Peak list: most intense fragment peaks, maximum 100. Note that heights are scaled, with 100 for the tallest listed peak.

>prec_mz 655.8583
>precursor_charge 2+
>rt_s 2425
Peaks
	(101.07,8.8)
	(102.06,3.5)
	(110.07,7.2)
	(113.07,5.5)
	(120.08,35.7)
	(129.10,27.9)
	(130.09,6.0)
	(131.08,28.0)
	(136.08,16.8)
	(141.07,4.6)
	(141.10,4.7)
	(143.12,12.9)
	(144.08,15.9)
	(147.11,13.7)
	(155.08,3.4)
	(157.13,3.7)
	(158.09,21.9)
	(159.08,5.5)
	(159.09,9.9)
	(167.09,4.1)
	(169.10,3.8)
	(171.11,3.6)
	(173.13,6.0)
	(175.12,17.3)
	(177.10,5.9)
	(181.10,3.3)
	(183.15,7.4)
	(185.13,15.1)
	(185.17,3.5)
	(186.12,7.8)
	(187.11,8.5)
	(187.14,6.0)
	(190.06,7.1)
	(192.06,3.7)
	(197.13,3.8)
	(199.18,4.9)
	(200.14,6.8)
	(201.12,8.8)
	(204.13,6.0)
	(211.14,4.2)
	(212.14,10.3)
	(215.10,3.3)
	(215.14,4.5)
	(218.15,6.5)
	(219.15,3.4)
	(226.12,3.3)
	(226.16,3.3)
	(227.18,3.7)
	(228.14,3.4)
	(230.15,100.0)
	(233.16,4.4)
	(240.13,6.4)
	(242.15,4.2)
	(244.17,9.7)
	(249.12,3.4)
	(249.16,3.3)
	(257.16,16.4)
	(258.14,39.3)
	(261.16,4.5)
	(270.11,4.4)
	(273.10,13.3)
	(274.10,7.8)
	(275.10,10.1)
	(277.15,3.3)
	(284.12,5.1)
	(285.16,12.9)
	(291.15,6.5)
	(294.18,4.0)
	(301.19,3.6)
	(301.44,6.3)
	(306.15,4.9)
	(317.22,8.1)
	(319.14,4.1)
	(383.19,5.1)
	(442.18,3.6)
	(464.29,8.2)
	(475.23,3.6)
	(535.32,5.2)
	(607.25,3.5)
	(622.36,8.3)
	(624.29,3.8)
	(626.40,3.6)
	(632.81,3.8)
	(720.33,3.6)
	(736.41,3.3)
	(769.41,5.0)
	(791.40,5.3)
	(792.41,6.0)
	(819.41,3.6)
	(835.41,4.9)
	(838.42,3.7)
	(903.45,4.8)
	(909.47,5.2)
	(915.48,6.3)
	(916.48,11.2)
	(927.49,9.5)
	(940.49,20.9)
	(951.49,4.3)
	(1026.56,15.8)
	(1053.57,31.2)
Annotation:
147.11 → y(1)
218.15 → y(2)
317.22 → y(3)
464.29 → y(4)
535.32 → y(5)
622.36 → y(6)
769.41 → y(7)
940.49 → y(9)
1053.57 → y(10)
159.08 → b(1)
258.14 → b(2)
129.10 → y(1)-H2O
130.09 → y(1)-NH3
200.14 → y(2)-H2O
201.12 → y(2)-NH3
240.13 → b(2)-H2O
131.08 → a(1)
230.15 → a(2)
285.16 → internal-LGN
306.15 → internal-FSA
319.14 → internal-GNF
120.08 → imm. F
Suggested sequence: (+57.02)-TVLGNFSAFVAK, high, 85%
PTMs: carbamidomethylation on the N-terminus | Chemical formula: C61H95N15O17 | Theoretical neutral mass: 1309.7030 Da | Matched intensity: 44% | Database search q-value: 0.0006 | Source protein: Albumin (ALB, P35747) | Position in protein: 569-580 | Measured neutral mass: 1309.702 Da

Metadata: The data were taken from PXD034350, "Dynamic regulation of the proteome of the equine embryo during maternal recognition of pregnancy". Source species: Equus caballus. The study examines how the proteome and transcriptome of the equine embryo change during maternal recognition of pregnancy. Embryos were collected by uterine flushing from mares on days 10 to 13 after ovulation, and proteins were compared mainly between small (≤5 mm) and large (≥7 mm) embryos. Sample conditions: material: embryo (conceptus). Protein digestion was performed with trypsin. The spectra come from Q Exactive HF, and fragmentation was by HCD.